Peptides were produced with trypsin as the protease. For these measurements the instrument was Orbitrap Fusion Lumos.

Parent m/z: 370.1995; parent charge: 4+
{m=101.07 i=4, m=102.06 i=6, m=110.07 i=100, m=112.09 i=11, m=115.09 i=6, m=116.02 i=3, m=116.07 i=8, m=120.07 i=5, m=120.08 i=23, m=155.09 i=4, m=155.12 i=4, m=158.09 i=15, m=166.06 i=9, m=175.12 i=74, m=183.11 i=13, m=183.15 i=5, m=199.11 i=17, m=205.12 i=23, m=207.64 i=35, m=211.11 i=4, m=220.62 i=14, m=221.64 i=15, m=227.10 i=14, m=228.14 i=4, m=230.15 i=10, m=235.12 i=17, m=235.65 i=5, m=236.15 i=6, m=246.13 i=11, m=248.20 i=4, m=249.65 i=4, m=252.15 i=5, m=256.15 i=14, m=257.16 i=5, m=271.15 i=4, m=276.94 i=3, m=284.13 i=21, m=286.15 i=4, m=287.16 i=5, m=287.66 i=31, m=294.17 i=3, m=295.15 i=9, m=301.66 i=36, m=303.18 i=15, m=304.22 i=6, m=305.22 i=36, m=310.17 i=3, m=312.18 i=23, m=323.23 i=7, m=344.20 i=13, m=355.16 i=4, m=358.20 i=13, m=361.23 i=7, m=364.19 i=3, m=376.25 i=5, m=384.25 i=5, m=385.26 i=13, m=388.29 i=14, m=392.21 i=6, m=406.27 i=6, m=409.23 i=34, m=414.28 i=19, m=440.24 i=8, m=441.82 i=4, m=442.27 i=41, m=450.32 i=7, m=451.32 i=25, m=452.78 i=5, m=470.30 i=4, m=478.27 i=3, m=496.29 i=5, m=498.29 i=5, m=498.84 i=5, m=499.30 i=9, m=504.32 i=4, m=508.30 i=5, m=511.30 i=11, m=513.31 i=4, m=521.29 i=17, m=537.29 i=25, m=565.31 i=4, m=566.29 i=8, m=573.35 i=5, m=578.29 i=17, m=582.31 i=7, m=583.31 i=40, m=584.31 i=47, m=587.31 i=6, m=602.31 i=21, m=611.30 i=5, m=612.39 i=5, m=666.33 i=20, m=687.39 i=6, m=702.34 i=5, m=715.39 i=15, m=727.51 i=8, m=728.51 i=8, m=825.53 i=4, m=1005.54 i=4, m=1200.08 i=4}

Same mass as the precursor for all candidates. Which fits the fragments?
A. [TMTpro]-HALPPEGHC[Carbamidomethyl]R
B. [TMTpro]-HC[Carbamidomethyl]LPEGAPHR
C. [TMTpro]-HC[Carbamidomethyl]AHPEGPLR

Candidate B, [TMTpro]-HC[Carbamidomethyl]LPEGAPHR. In terms of matched b and y ions, the counts are 5 for A, 12 for B and 6 for C.

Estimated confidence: 0.99
Assigned peaks:
m/z 175.12: y1 +R
m/z 312.18: y2 +H
m/z 409.23: y3 +P
m/z 205.12: y3²⁺
m/z 537.29: y5 +GA
m/z 666.33: y6 +E
m/z 442.27: b1 +[TMTpro]-H
m/z 221.64: b1²⁺
m/z 602.31: b2 +C[Carbamidomethyl]
m/z 301.66: b2²⁺
m/z 715.39: b3 +L
m/z 358.20: b3²⁺
m/z 158.09: y1-NH3
m/z 295.15: y2-NH3
m/z 392.21: y3-NH3
m/z 414.28: a1
m/z 687.39: a3
m/z 284.13: internal-PEG
m/z 355.16: internal-PEGA
m/z 102.06: imm(E)
m/z 110.07: imm(H)
m/z 112.09: imm(R-NH3)
m/z 305.22: tag ion